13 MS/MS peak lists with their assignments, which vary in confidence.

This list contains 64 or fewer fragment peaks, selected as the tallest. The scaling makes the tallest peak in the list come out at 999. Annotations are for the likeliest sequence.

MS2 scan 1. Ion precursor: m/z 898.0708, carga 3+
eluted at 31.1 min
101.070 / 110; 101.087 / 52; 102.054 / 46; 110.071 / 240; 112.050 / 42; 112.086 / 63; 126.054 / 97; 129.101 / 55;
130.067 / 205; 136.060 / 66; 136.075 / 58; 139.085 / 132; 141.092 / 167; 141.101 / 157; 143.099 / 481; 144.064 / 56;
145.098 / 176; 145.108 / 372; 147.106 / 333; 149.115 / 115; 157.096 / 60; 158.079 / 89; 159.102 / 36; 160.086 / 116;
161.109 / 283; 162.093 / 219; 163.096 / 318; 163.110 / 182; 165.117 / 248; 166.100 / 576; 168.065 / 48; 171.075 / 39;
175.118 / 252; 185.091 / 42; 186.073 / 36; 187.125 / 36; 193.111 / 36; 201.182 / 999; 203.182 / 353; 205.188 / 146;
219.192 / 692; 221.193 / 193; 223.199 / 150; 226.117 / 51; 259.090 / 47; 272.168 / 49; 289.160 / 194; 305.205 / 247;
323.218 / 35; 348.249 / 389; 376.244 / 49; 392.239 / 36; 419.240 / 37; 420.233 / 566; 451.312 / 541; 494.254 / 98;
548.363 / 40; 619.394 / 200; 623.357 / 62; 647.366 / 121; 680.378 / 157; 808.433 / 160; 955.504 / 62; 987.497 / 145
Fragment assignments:
102.054 Imm-E
112.086 Imm-R-NH3
392.239 a1
420.233 b1
451.312 y1
494.254 b7-H3PO4^2+
623.357 y3
647.366 b3
680.378 y4
808.433 y6
955.504 y7
987.497 b7-H3PO4
Assignment: [+304.2054]-DARPSSS[+79.9663]PSAS[+79.9663]TEFGAGGDK[+304.2054] (prob. 30%) or [+304.2054]-DARPSSS[+79.9663]PS[+79.9663]ASTEFGAGGDK[+304.2054] (prob. 20%) or [+304.2054]-DARPSSS[+79.9663]PSAST[+79.9663]EFGAGGDK[+304.2054] (prob. 15%) or [+304.2054]-DARPSS[+79.9663]SPSAS[+79.9663]TEFGAGGDK[+304.2054] (prob. 5%) or something else (prob. 30%)
The site of the modification is ambiguous.
Neutral mass: 2691.191 Da

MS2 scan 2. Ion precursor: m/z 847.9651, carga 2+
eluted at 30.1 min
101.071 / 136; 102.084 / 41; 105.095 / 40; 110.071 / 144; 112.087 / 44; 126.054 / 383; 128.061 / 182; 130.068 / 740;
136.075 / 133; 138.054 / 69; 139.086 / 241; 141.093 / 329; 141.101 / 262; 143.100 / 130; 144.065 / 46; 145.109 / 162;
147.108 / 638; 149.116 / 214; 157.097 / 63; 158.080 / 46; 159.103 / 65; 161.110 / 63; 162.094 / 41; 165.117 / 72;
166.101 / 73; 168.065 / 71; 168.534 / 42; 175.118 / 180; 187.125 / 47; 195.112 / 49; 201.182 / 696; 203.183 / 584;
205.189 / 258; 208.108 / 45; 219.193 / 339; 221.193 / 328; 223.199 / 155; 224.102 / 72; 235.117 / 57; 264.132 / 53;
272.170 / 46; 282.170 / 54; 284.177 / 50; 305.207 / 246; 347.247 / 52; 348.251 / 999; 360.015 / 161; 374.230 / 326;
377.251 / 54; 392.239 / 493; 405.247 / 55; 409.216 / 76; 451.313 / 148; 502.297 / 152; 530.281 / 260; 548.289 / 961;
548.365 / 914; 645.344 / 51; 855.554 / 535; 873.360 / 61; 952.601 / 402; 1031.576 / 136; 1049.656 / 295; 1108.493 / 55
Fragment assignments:
305.207 tag ion
392.239 b1
405.247 int(PPPL)
451.313 y1
502.297 int(PPPPL)
548.289 b3-H3PO4
548.365 y2
645.344 b4-H3PO4
855.554 y5
952.601 y6
1049.656 y7
Assignment: [+304.2054]-SSS[+79.9663]PPPPLPK[+304.2054] (prob. 90%) or [+304.2054]-SS[+79.9663]SPPPPLPK[+304.2054] (prob. 5%)
The site of the modification is ambiguous.
Chemical formula: C60[13C]14H124N17[15N]2O23P; Intensity explained: 31%; Cleavages seen: 6 of 9; Protein's organism: Drosophila melanogaster; Neutral mass: 1693.916 Da; Order not shown by the fragments: S2-S3, P6-L8

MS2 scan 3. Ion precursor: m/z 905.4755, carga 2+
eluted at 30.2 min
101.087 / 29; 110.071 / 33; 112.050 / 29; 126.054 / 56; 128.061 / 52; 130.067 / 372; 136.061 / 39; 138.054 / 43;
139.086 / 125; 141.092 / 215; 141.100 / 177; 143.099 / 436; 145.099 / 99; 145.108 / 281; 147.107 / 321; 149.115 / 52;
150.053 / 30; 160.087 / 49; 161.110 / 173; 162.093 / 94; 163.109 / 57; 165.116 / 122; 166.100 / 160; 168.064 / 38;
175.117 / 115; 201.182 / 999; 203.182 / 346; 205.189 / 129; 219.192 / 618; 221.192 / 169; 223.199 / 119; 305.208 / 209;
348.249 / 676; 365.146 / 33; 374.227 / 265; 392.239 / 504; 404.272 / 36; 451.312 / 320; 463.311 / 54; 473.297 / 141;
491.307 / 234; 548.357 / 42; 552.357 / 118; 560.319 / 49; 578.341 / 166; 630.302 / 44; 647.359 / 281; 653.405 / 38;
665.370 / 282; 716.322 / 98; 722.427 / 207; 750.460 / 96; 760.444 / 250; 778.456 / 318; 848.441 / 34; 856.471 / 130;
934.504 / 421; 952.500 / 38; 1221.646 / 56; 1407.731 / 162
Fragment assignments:
305.208 tag ion
392.239 b1
451.312 y1
463.311 a2
473.297 b2-H2O
491.307 b2
552.357 y2
560.319 b3-H2O
578.341 b3
647.359 b4-H2O
653.405 y3
665.370 b4
722.427 y4-H3PO4
750.460 a5
760.444 b5-H2O
778.456 b5
856.471 precursor-H3PO4^2+
934.504 y6-H3PO4
1221.646 y9-H3PO4
Assignment: [+304.2054]-SVSSLPDS[+79.9663]TTK[+304.2054] (prob. 98%)
Chemical formula: C60[13C]14H129N18[15N]2O29P; Intensity explained: 36%; Cleavages seen: 8 of 10; Protein's organism: Drosophila melanogaster; Neutral mass: 1808.936 Da; Order not shown by the fragments: P6-S8

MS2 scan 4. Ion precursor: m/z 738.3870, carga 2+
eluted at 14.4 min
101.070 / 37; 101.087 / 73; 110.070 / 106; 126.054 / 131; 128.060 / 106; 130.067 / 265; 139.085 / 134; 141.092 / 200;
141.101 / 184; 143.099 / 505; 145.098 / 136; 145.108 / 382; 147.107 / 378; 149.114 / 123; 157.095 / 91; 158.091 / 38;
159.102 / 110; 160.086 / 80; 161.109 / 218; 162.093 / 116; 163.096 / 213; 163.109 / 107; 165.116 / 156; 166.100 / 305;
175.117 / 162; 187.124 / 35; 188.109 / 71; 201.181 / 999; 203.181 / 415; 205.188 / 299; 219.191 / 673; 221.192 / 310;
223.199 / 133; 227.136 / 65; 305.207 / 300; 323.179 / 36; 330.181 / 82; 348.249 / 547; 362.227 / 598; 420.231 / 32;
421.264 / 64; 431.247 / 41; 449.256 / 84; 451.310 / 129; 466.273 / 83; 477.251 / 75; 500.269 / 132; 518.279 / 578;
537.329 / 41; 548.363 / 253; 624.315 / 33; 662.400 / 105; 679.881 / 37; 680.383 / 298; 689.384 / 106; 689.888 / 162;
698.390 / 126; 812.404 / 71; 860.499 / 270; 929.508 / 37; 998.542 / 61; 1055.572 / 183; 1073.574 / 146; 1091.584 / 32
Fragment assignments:
362.227 b1
421.264 a2
431.247 b2-H2O
451.310 y1
518.279 b3-H3PO4
548.363 y2
860.499 y6
Assignment: [+304.2054]-GSS[+79.9663]PTGGPK[+304.2054] (prob. 80%) or [+304.2054]-GS[+79.9663]SPTGGPK[+304.2054] (prob. 15%)
The site of the modification is ambiguous.
Protein's organism: Drosophila melanogaster; Neutral mass: 1474.759 Da

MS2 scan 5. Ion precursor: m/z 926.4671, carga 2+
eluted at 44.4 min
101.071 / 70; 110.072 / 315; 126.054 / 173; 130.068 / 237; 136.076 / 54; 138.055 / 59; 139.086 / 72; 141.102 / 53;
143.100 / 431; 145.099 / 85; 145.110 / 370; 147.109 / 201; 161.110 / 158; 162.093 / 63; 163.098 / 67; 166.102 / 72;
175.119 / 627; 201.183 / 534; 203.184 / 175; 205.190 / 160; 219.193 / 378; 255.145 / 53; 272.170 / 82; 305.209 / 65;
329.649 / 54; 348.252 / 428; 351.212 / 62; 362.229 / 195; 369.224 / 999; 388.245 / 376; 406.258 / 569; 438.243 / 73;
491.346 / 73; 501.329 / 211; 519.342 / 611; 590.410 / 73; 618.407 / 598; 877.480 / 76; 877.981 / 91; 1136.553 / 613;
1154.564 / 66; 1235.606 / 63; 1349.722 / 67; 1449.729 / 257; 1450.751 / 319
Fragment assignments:
110.072 Imm-H
175.119 y1
255.145 y2-NH3
272.170 y2
305.209 tag ion
351.212 y3-H2O
369.224 y3
406.258 b1
438.243 y4-H3PO4
491.346 a2
501.329 b2-H2O
519.342 b2
590.410 a3
618.407 b3
877.480 precursor-H3PO4^2+
877.981 precursor-H3PO4^2+ iso1
1136.553 y10-H3PO4
1235.606 y11-H3PO4
Assignment: [+304.2054]-TIVPTHFSES[+79.9663]PPR (prob. 90%)
Chemical formula: C73[13C]7H127N21[15N]O26P; Intensity explained: 50%; Cleavages seen: 6 of 12; Neutral mass: 1850.920 Da; Order not shown by the fragments: P4-S10

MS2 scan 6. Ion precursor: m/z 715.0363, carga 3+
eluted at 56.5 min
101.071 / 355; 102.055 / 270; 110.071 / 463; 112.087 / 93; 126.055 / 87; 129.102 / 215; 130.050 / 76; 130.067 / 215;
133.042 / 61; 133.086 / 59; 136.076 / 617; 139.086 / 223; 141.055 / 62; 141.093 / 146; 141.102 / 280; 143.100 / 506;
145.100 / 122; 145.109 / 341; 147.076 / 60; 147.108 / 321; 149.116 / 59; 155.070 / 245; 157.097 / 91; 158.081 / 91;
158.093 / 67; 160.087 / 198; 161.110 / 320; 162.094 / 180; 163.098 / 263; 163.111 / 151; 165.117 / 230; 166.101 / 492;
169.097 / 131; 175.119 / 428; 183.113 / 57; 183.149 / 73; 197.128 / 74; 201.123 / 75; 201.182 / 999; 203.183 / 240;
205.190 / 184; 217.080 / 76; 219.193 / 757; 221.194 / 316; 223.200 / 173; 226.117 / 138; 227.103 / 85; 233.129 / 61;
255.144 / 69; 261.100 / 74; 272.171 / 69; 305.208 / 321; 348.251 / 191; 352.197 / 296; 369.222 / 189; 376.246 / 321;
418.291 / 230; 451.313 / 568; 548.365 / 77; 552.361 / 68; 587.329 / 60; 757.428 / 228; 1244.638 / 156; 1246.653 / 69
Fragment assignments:
101.071 Imm-Q
112.087 Imm-R-NH3
158.093 y1-NH3
175.119 y1
255.144 y2-NH3
272.171 y2
348.251 a1
352.197 y3-NH3
369.222 y3
376.246 b1
587.329 y5
757.428 y7
1244.638 y11
Assignment: [+304.2054]-AT[+79.9663]SVRPQFDGLAFPPR (prob. 45%) or [+304.2054]-ATS[+79.9663]VRPQFDGLAFPPR (prob. 45%)
The site of the modification is ambiguous.
Neutral mass: 2142.087 Da

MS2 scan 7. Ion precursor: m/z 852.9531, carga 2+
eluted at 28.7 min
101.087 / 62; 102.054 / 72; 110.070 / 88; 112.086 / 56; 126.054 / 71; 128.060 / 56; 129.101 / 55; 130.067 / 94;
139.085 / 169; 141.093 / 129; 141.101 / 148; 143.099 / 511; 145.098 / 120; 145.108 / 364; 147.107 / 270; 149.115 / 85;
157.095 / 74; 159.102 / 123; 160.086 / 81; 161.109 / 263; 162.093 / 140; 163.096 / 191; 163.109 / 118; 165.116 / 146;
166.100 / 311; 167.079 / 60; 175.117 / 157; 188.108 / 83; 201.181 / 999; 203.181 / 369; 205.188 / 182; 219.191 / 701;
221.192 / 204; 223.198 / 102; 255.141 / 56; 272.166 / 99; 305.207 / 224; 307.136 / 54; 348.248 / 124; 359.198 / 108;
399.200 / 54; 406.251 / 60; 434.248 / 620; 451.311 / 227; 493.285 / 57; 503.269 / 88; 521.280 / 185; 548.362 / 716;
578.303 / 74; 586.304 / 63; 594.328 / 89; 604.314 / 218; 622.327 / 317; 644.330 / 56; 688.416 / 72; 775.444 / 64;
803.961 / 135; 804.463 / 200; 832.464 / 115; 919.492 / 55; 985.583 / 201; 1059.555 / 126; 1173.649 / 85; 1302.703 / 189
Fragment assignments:
102.054 Imm-E
305.207 tag ion
406.251 a1
434.248 b1
451.311 y1
493.285 a2
503.269 b2-H2O
521.280 b2
548.362 y2
594.328 a3
604.314 b3-H2O
622.327 b3
688.416 y4-H3PO4
775.444 y5-H3PO4
803.961 precursor-H3PO4^2+
804.463 a5
832.464 b5
919.492 b6
985.583 y7-H3PO4
1059.555 b8-H3PO4
1173.649 y9-H3PO4
Assignment: [+304.2054]-ESTPLSAS[+79.9663]PK[+304.2054] (prob. 99%)
Chemical formula: C57[13C]14H122N17[15N]2O26P; Intensity explained: 34%; Cleavages seen: 7 of 9; Neutral mass: 1703.892 Da; Order not shown by the fragments: P4-L5, A7-S8

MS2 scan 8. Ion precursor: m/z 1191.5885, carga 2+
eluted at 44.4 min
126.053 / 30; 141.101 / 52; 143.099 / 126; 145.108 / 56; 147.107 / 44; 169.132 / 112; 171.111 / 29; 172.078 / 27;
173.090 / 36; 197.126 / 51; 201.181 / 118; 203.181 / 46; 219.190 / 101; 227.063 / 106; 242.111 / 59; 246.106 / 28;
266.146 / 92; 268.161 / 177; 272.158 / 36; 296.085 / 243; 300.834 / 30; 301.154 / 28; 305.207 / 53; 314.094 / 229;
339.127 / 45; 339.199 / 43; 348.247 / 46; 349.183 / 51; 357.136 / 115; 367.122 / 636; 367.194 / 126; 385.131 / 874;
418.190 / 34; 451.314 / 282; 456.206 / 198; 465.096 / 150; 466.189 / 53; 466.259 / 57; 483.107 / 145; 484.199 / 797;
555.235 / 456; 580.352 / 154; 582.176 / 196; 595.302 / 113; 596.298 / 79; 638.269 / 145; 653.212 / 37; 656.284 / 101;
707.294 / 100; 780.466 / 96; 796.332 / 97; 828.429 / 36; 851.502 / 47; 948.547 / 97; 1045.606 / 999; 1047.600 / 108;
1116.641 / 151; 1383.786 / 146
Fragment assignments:
169.132 int(PV-CO)
171.111 int(AV)
173.090 int(AT)
197.126 int(PV)
227.063 b2-H3PO4
246.106 int(SAS)
266.146 int(APP)
268.161 int(PVA)
272.158 int(VAT)
305.207 tag ion
314.094 b3-H3PO4
339.199 int(PVAA)
367.194 int(PPAT)
385.131 b4-H3PO4
451.314 y1
465.096 b4-H2O
466.259 int(PPATV)
483.107 b4
484.199 b5-H3PO4
555.235 b6-H3PO4
580.352 y2
582.176 b5
595.302 int(PPATVE)
653.212 b6
656.284 b7-H3PO4
780.466 y4
851.502 y5
948.547 y6
1045.606 y7
1116.641 y8
1383.786 y11
Assignment: [+42.0106]-S[+79.9663]DSAVATSASPVAAPPATVEK[+304.2054] (prob. 80%) or [+42.0106]-SDS[+79.9663]AVATSASPVAAPPATVEK[+304.2054] (prob. 20%)
The site of the modification is ambiguous.
Neutral mass: 2381.162 Da

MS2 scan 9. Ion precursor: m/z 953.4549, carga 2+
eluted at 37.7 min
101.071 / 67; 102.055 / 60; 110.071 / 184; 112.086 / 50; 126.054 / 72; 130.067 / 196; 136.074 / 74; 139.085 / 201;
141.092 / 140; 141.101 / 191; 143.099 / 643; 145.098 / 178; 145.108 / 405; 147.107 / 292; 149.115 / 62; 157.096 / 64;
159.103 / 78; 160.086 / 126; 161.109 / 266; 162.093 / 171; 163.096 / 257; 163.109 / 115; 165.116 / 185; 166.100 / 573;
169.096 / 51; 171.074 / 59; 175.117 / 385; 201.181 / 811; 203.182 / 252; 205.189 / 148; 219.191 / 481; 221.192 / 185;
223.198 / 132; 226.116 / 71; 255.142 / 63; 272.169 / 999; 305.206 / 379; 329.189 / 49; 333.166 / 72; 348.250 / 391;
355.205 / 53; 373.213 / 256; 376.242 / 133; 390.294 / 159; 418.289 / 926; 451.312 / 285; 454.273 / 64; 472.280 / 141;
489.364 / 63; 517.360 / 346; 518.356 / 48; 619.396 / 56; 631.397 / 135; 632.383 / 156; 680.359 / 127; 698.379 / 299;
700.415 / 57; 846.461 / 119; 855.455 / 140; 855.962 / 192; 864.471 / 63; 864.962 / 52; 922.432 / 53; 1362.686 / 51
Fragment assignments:
102.055 Imm-E
112.086 Imm-R-NH3
175.117 y1
255.142 y2-NH3
272.169 y2
305.206 tag ion
355.205 y3-H2O
373.213 y3
390.294 a1
418.289 b1
454.273 y4-H2O
472.280 y4
489.364 a2
517.360 b2
631.397 b3
680.359 y6-H2O
698.379 y6
700.415 b4-H3PO4
Assignment: [+304.2054]-LVNS[+79.9663]AATS[+79.9663]PEVTPR (prob. 70%) or [+304.2054]-LVNSAAT[+79.9663]S[+79.9663]PEVTPR (prob. 15%) or [+304.2054]-LVNS[+79.9663]AAT[+79.9663]SPEVTPR (prob. 15%)
The site of the modification is ambiguous.
Neutral mass: 1904.895 Da

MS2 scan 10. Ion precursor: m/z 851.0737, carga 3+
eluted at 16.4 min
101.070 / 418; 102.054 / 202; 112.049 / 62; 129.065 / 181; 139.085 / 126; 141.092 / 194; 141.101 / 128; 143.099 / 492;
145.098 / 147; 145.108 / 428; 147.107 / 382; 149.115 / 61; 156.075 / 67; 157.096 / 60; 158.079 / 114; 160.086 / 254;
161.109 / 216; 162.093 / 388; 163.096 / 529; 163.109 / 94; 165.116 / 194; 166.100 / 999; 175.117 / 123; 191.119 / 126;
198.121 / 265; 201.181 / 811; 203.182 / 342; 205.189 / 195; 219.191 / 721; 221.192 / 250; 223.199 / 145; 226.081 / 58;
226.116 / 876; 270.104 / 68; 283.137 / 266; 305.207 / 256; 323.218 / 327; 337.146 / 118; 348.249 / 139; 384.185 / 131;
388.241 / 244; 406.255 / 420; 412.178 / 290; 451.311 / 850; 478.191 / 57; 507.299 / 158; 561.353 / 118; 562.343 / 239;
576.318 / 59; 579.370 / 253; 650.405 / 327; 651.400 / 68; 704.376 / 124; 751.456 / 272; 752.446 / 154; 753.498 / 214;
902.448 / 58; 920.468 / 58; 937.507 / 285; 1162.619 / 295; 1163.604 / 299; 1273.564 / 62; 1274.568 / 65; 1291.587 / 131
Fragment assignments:
101.070 Imm-Q
102.054 Imm-E
283.137 int(PQG)
305.207 tag ion
406.255 b1
412.178 int(PQGE)
451.311 y1
507.299 b2
562.343 y2-NH3
576.318 b3-H3PO4
579.370 y2
650.405 y3
704.376 b4-H3PO4
751.456 y4
937.507 y6
1162.619 y8
1291.587 b9-H3PO4
Assignment: [+304.2054]-TTS[+79.9663]QTDNEQPQGETAQK[+304.2054] (prob. 80%) or [+304.2054]-TTSQT[+79.9663]DNEQPQGETAQK[+304.2054] (prob. 20%)
The site of the modification is ambiguous.
Protein's organism: Drosophila melanogaster; Neutral mass: 2550.199 Da

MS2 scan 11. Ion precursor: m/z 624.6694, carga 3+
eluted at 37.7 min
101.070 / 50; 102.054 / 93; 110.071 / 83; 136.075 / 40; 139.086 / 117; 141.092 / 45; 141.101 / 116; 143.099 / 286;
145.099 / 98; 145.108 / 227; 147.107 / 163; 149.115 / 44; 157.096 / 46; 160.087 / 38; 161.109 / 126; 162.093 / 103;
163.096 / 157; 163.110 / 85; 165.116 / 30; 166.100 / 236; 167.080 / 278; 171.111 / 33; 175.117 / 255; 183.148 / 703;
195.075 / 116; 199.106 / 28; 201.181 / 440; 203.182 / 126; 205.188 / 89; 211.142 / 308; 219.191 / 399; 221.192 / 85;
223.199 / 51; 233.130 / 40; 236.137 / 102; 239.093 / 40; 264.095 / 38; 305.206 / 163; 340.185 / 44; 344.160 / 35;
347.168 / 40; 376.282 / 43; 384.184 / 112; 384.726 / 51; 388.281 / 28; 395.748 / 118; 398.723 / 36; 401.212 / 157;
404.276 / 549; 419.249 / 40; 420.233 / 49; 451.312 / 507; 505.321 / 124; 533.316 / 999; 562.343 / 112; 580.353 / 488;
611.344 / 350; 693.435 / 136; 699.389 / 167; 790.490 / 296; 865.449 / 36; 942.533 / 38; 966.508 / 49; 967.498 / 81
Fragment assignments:
102.054 Imm-E
305.206 tag ion
376.282 a1
395.748 y4^2+
404.276 b1
451.312 y1
505.321 a2
533.316 b2
562.343 y2-H2O
580.353 y2
693.435 y3
699.389 b4-H3PO4
790.490 y4
Assignment: [+304.2054]-VEPS[+79.9663]PSTPLEK[+304.2054] (prob. 95%)
Chemical formula: C66[13C]14H135N18[15N]2O28P; Intensity explained: 37%; Cleavages seen: 6 of 10; Protein's organism: Drosophila melanogaster; Neutral mass: 1870.986 Da; Order not shown by the fragments: P3-T7

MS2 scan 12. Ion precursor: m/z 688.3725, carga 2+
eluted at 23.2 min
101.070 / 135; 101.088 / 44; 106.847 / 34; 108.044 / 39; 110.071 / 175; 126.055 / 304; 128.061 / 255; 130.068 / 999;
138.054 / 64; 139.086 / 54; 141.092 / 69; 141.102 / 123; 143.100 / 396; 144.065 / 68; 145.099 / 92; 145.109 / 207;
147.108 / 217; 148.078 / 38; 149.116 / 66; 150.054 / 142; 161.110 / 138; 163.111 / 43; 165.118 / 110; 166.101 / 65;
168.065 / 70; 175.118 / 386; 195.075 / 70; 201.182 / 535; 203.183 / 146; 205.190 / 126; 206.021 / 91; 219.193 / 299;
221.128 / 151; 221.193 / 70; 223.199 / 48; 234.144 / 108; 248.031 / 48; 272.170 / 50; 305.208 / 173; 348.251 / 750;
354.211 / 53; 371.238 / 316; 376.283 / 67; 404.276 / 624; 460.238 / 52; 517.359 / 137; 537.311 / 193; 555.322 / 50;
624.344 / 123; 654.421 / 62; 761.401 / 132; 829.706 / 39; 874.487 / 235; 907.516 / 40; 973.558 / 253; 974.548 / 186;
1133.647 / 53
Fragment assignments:
110.071 Imm-H
175.118 y1
221.128 y4-NH3^2+
354.211 y3-NH3
371.238 y3
376.283 a1
404.276 b1
517.359 b2
537.311 y5-H2O
555.322 y5
624.344 y6-H3PO4
654.421 b3
761.401 y7-H3PO4
874.487 y8-H3PO4
Assignment: [+304.2054]-VIHS[+79.9663]PSPVR (prob. 65%) or [+304.2054]-VIHSPS[+79.9663]PVR (prob. 35%)
The site of the modification is ambiguous.
Protein's organism: Drosophila melanogaster; Neutral mass: 1374.730 Da

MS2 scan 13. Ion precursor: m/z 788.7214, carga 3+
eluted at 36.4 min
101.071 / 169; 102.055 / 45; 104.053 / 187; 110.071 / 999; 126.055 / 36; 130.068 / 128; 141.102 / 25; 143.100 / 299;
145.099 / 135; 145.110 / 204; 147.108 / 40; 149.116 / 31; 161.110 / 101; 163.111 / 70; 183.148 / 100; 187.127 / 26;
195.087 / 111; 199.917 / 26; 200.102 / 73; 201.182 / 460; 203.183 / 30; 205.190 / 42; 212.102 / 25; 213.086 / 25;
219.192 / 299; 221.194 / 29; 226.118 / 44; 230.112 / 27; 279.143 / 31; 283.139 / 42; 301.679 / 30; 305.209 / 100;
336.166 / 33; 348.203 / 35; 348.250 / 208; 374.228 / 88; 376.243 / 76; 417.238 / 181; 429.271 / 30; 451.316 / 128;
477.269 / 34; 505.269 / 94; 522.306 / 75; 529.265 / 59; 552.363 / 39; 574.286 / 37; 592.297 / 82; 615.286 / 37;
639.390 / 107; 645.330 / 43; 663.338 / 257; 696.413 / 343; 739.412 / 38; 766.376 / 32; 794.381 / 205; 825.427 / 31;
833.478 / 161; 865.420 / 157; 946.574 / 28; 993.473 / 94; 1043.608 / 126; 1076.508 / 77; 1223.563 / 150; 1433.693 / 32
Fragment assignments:
101.071 Imm-Q
102.055 Imm-E
104.053 Imm-M
110.071 Imm-H
195.087 int(HG)
200.102 int(AQ)
212.102 int(QT-H2O)
230.112 int(QT)
305.209 tag ion
348.203 int(PIH)
417.238 y5^2+
451.316 y1
505.269 b2-H3PO4
522.306 y7^2+
552.363 y2
592.297 b3-H3PO4
639.390 y3
663.338 b4-H3PO4
696.413 y4
794.381 b5-H3PO4
833.478 y5
865.420 b6-H3PO4
946.574 y6
993.473 b7-H3PO4
1043.608 y7
1223.563 b9-H3PO4
1433.693 b11-H3PO4
Assignment: [+304.2054]-S[+79.9663]MSAMAQTEPIHGSTK[+304.2054] (prob. 85%) or [+304.2054]-SMS[+79.9663]AMAQTEPIHGSTK[+304.2054] (prob. 15%)
The site of the modification is ambiguous.
Chemical formula: C82[13C]14H163N26[15N]2O34PS2; Intensity explained: 57%; Cleavages seen: 7 of 15; Protein's organism: Drosophila melanogaster; Neutral mass: 2363.142 Da; Order not shown by the fragments: S1-E9

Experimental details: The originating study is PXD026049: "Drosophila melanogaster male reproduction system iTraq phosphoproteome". The sample derives from Drosophila melanogaster. The study asks how Wolbachia (wMel) infection changes the phosphoproteome of the male reproductive system of Drosophila melanogaster, in relation to spermatogenesis. Male reproductive systems from Wolbachia-infected flies and uninfected (Wolbachia-free) flies were compared in three biological replicates each using iTRAQ labelling and phosphopeptide enrichment. Sample conditions: material: male reproductive system (testis, accessory gland, ejaculatory duct, ejaculatory bulb); extract: TiO2 phosphopeptide enrichment; mixed conditions: Wolbachia wMel-infected and uninfected males, 3 replicates each. The proteins were cleaved with trypsin. How were the spectra acquired? On Q Exactive HF, using HCD.